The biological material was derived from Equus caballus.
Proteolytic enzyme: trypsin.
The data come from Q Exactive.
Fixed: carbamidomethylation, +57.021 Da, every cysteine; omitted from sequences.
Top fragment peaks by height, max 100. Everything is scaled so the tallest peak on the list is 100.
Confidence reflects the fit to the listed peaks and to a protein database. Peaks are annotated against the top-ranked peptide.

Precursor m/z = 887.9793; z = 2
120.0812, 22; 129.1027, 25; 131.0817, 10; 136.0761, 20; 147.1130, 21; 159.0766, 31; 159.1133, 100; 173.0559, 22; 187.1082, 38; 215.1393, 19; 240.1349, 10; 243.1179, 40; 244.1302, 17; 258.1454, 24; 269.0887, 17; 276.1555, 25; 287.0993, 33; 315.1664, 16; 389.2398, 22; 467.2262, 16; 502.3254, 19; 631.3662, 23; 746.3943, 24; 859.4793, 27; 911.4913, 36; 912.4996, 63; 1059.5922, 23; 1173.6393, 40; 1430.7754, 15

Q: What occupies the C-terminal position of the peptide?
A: K (lysine).

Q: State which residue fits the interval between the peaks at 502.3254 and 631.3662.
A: The gap amounts to 129.0408; the matching residue is glutamate (E) at residue mass 129.0426.

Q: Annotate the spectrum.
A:
147.1130,y1 +K
276.1555,y2 +E
389.2398,y3 +L
502.3254,y4 +L
631.3662,y5 +E
746.3943,y6 +D
859.4793,y7 +L
1059.5922,y9 +SL
1173.6393,y10 +N
1430.7754,y13 +GTV
187.1082,b2 +SV
244.1302,b3 +G
129.1027,y1-H2O
258.1454,y2-H2O
159.1133,a2
131.0817,internal GT-CO
159.0766,internal GT
315.1664,internal TVN

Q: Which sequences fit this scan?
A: SVGTGTVNSLLDELLEK
Conf.: 0.99

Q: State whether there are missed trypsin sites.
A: Missed cleavages: none.